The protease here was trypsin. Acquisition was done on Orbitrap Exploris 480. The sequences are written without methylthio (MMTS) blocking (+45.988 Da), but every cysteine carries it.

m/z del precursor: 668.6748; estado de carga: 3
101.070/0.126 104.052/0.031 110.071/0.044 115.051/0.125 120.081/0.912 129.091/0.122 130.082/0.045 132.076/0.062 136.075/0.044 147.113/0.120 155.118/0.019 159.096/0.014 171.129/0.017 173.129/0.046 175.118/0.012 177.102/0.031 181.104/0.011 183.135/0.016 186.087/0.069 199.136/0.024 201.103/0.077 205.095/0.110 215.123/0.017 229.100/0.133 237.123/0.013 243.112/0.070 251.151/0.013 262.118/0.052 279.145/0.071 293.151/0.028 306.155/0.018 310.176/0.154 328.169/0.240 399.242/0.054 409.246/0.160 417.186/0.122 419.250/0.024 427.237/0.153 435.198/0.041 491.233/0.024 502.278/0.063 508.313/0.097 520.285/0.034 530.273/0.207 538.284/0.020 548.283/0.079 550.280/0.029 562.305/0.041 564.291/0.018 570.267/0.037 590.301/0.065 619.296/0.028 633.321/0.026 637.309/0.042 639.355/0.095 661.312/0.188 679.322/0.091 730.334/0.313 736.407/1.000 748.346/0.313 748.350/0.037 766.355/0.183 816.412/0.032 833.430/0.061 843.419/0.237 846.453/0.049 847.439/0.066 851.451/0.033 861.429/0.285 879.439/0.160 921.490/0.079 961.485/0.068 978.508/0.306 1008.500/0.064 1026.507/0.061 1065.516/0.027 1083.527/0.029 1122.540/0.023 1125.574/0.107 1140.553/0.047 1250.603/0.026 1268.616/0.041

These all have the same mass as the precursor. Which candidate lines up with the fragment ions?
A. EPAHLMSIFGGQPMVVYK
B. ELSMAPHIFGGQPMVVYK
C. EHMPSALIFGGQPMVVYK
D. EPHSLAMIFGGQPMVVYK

A, namely EPAHLMSIFGGQPMVVYK. b and y ions matched: 18 for A, 15 for B, 15 for C and 15 for D.

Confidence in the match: 99%
Identified fragments:
* 101.070 = imm Q
* 104.052 = imm M
* 110.071 = imm H
* 115.051 = GG internal
* 120.081 = imm F
* 136.075 = imm Y
* 147.113 = y1
* 177.102 = FG-CO internal
* 186.087 = GQ internal
* 205.095 = FG internal
* 229.100 = PM internal
* 251.151 = HL internal
* 262.118 = FGG internal
* 293.151 = y2-NH3
* 306.155 = PAH internal
* 310.176 = y2
* 328.169 = PMV internal
* 409.246 = y3
* 417.186 = b4-H2O
* 427.237 = PMVV internal
* 435.198 = b4
* 508.313 = y4
* 520.285 = a5
* 530.273 = b5-H2O
* 548.283 = b5
* 550.280 = PAHLM internal
* 590.301 = PMVVY internal
* 637.309 = PAHLMS internal
* 639.355 = y5
* 661.312 = b6-H2O
* 679.322 = b6
* 736.407 = y6
* 748.346 = b7-H2O
* 766.355 = b7
* 847.439 = y7-NH3
* 861.429 = b8-H2O
* 879.439 = b8
* 921.490 = y8
* 961.485 = y9-NH3
* 978.508 = y9
* 1008.500 = b9-H2O
* 1026.507 = b9
* 1065.516 = b10-H2O
* 1083.527 = b10
* 1122.540 = b11-H2O
* 1125.574 = y10
* 1140.553 = b11
* 1250.603 = b12-H2O
* 1268.616 = b12